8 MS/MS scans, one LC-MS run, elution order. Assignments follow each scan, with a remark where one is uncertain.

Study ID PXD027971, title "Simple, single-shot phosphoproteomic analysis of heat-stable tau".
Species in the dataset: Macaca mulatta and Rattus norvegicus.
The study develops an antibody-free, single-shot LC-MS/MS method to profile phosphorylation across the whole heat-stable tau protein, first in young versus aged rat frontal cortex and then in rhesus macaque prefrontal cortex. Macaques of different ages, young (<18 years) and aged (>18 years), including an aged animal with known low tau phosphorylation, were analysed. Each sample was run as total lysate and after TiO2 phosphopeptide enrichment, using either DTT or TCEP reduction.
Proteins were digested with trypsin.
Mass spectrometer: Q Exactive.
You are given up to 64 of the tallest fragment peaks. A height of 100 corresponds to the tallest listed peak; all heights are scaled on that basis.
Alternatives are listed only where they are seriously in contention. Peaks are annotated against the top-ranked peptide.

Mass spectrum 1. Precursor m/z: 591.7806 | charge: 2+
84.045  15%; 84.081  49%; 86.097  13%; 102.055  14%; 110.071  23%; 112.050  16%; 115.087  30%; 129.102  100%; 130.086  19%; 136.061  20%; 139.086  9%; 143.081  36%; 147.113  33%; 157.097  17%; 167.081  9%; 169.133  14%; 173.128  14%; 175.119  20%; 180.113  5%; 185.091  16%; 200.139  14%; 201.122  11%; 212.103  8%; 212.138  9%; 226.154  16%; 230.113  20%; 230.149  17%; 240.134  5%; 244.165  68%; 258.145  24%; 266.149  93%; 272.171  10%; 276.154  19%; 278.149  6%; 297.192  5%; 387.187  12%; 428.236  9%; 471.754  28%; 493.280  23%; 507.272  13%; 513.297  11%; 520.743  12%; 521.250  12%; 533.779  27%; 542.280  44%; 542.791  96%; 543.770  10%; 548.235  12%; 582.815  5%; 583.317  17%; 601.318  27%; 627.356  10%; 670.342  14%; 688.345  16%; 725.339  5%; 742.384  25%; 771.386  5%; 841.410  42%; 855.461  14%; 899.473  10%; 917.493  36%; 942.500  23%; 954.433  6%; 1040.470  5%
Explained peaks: 84.081: immonium K-NH3, 86.097: immonium L/I, 115.087: a2, 129.102: y1-H2O, 130.086: y1-NH3, 143.081: b2, 147.113: y1, 212.103: b3-H2O, 226.154: y2-H2O, 230.113: b3, 244.165: y2, 387.187: int. ASLD, 428.236: y8-H3PO4^2, 471.754: y9-H3PO4^2, 507.272: y10-H3PO4^2, 520.743: y9^2, 521.250: y9^2 isotope, 542.791: p-H3PO4^2, 627.356: y6-H3PO4, 725.339: y6, 742.384: y7-H3PO4, 841.410: b9-H3PO4, 855.461: y8-H3PO4, 942.500: y9-H3PO4, 1040.470: y9
Ranked matches:
1) AASLDTRGS[Phospho]PK	80%
2) AASLDT[Phospho]RGSPK	15%

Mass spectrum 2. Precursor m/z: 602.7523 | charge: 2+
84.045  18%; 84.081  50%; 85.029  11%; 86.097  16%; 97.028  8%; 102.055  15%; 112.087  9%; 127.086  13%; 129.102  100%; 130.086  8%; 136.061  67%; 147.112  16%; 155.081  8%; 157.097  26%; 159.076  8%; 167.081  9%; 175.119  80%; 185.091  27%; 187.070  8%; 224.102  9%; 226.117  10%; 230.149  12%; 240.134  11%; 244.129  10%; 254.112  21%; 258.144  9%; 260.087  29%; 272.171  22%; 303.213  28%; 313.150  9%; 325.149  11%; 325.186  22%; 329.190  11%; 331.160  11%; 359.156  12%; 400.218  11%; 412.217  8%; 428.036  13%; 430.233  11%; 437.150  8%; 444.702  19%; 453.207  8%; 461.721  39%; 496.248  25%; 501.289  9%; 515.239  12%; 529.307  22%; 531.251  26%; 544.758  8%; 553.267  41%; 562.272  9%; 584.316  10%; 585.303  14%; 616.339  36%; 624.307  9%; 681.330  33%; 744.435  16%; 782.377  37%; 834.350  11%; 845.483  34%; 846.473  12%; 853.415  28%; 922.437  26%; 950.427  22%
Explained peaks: 84.045: immonium Q-NH3, 112.087: immonium R-NH3, 157.097: a2, 167.081: b2-H2O, 175.119: y1, 185.091: b2, 254.112: b3-H3PO4, 325.149: b4-H3PO4, 461.721: y9-H3PO4^2, 496.248: y4, 624.307: y5, 681.330: y6, 782.377: y7, 853.415: y8, 922.437: y9-H3PO4
Ranked matches:
1) SPS[Phospho]ATGQSSFR	95%
Mods: phosphorylation on S3; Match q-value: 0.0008

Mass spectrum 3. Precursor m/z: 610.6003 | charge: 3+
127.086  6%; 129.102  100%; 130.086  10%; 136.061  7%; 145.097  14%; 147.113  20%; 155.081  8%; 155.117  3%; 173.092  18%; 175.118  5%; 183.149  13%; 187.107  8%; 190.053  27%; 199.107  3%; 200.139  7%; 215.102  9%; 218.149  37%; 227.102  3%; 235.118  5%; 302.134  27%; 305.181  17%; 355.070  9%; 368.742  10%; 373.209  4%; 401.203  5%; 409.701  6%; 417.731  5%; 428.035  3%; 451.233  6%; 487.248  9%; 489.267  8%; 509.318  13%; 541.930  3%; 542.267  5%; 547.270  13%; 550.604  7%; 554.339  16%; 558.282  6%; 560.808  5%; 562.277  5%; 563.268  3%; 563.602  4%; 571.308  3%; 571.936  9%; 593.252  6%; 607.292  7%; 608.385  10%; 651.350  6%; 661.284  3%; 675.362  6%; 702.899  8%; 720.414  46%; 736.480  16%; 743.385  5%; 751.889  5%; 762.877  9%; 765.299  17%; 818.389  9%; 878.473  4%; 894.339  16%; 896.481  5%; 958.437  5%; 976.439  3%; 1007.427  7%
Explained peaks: 129.102: y1-H2O, 130.086: y1-NH3, 147.113: y1, 190.053: b1, 200.139: y2-H2O, 218.149: y2, 451.233: y8^2, 547.270: y5, 661.284: b5, 675.362: y6
Ranked matches:
1) [Acetyl]-M[Oxidation]EDKVTS[Phospho]PEKAEEAK	85%
2) [Acetyl]-M[Oxidation]EDKVT[Phospho]SPEKAEEAK	15%
Mods: acetylation on the N-terminus, oxidation on M1 and phosphorylation on S7

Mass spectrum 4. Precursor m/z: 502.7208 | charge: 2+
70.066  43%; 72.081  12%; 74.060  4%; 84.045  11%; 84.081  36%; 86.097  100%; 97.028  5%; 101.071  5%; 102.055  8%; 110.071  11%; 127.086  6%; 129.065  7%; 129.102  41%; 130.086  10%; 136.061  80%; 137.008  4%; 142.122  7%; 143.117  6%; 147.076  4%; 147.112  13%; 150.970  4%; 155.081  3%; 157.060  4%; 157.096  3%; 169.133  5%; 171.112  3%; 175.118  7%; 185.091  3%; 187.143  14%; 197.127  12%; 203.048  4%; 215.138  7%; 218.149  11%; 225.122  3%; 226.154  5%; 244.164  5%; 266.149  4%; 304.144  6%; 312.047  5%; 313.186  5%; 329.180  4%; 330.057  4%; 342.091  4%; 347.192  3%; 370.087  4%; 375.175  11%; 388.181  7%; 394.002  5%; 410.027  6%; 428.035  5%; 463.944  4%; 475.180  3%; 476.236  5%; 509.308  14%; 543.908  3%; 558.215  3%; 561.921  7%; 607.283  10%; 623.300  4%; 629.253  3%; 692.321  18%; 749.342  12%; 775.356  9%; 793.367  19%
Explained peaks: 74.060: immonium T, 84.045: immonium E-H2O, 84.081: immonium K-NH3, 86.097: immonium L/I, 102.055: immonium E, 129.102: y1-H2O, 130.086: y1-NH3, 147.112: y1, 187.143: a2, 197.127: b2-H2O, 215.138: b2, 218.149: y2, 329.180: y3-H2O, 347.192: y3, 476.236: y4, 623.300: y5, 692.321: y6-H3PO4, 793.367: y7-H3PO4
Ranked matches:
1) ITS[Phospho]FEEAK	95%
Mods: phosphorylation on S3; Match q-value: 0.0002

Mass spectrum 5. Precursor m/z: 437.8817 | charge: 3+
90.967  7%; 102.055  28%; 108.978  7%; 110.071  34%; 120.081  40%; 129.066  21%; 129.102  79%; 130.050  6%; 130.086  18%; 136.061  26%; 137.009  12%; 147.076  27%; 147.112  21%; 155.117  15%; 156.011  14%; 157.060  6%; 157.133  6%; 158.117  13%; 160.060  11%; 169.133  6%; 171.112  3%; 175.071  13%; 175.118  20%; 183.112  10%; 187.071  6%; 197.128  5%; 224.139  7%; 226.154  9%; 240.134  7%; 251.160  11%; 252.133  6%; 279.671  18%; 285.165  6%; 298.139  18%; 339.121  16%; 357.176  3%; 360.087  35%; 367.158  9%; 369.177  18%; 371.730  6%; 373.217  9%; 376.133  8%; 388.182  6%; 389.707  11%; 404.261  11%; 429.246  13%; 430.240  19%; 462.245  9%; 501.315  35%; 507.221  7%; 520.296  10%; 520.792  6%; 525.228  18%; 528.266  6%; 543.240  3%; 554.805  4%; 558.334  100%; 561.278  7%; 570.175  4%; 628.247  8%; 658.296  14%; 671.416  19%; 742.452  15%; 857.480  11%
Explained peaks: 129.102: y1-H2O, 130.086: y1-NH3, 147.076: a2, 147.112: y1, 157.060: b2-H2O, 175.071: b2, 251.160: y4^2, 279.671: y5^2, 357.176: b4-H3PO4, 371.730: y7^2, 404.261: y3, 429.246: y8^2, 501.315: y4, 520.296: y10-H3PO4^2, 543.240: b6-H3PO4, 558.334: y5, 570.175: b5, 671.416: y6, 742.452: y7, 857.480: y8
Ranked matches:
1) SSS[Phospho]LDALGPTRK	95%
Mods: phosphorylation on S3; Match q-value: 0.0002

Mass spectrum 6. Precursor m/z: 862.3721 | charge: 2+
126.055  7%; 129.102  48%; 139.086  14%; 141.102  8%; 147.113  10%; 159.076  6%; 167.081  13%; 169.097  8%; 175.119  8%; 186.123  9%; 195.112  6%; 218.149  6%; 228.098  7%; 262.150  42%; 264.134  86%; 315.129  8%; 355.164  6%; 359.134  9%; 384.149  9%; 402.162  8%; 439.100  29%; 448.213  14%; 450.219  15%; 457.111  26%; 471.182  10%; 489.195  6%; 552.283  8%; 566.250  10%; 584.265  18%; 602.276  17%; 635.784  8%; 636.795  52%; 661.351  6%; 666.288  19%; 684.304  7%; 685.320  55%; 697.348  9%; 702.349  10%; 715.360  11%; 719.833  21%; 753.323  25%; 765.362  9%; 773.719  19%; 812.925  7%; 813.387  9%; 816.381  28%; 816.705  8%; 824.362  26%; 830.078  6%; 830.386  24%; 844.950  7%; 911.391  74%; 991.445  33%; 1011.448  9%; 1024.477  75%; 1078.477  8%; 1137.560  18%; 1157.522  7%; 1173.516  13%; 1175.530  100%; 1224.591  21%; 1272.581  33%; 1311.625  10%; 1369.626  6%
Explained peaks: 129.102: y1-H2O, 147.113: y1, 159.076: b2, 228.098: b3-H3PO4, 315.129: b4-H3PO4, 402.162: b5-H3PO4, 450.219: y4, 489.195: b6-H3PO4, 602.276: b7-H3PO4, 666.288: y6, 715.360: b8-H3PO4, 753.323: y7, 824.362: y8, 911.391: y9, 1024.477: y10, 1137.560: y11, 1224.591: y12, 1311.625: y13
Ranked matches:
1) TGS[Phospho]SSSILSASSESSEK	55%
2) TGSS[Phospho]SSILSASSESSEK	25%
3) T[Phospho]GSSSSILSASSESSEK	5%

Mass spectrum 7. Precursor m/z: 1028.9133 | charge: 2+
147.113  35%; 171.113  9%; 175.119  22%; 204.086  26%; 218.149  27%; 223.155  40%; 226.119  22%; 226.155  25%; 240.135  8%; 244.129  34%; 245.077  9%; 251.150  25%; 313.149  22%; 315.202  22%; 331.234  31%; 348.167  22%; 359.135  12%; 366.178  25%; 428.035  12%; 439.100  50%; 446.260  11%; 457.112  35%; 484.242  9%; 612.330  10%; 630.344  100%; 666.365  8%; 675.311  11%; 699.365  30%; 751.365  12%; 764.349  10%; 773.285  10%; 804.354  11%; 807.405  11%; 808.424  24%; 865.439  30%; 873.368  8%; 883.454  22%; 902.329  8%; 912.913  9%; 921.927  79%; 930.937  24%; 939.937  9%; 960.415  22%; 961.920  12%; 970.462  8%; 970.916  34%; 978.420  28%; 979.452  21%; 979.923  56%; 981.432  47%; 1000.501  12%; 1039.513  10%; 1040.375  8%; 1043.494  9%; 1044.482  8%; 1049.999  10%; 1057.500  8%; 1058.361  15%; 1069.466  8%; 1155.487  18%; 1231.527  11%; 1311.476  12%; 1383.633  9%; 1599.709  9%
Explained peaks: 147.113: y1, 218.149: y2, 226.119: b2-H2O, 244.129: b2, 313.149: b3-H3PO4, 331.234: y3, 446.260: y4, 484.242: int. PSDLA, 612.330: y6-H2O, 630.344: y6, 675.311: b6-H3PO4, 699.365: y7-H3PO4, 773.285: b6, 804.354: b7-H3PO4, 883.454: y9-H3PO4, 902.329: b7, 978.420: b9-H3PO4, 979.923: p-H3PO4^2, 981.432: y9, 1155.487: y11
Ranked matches:
1) KDS[Phospho]FSQESSPSS[Phospho]PSDLAK	80%
2) KDSFS[Phospho]QESSPSS[Phospho]PSDLAK	15%

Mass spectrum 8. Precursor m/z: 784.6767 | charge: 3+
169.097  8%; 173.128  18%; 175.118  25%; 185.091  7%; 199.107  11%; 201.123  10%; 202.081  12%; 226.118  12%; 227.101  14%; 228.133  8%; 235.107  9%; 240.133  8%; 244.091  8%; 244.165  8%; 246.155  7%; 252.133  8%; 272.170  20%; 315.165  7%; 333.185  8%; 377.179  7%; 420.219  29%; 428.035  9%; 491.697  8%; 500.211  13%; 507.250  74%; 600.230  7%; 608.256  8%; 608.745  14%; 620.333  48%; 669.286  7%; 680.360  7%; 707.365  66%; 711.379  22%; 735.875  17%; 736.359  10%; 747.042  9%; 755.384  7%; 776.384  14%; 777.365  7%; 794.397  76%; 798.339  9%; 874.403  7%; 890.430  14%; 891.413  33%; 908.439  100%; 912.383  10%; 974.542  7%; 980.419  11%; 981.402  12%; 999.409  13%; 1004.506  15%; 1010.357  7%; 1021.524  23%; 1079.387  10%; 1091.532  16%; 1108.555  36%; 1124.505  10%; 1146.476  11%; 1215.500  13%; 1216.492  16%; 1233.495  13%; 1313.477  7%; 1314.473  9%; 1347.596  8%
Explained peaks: 173.128: int. SL-CO, 175.118: y1, 201.123: int. SL, 202.081: int. NS, 226.118: b3-H3PO4, 228.133: int. LN, 235.107: int. SF, 244.091: int. EN, 246.155: y2, 315.165: int. SLN, 333.185: y3, 420.219: y4, 500.211: b10-H3PO4^2, 507.250: y5, 620.333: y6, 669.286: b7-H3PO4, 707.365: y7, 776.384: y8-H2O, 777.365: y8-NH3, 794.397: y8, 798.339: b8-H3PO4, 890.430: y9-H2O, 891.413: y9-NH3, 908.439: y9, 912.383: b9-H3PO4, 999.409: b10-H3PO4, 1004.506: y10-NH3, 1010.357: b9, 1021.524: y10, 1091.532: y11-NH3, 1108.555: y11, 1146.476: b11-H3PO4, 1313.477: b12-H2O, 1314.473: b12-H2O isotope
Ranked matches:
1) GVS[Phospho]GDRDENSFSLNSSLSSSAR	99%
Mods: phosphorylation on S3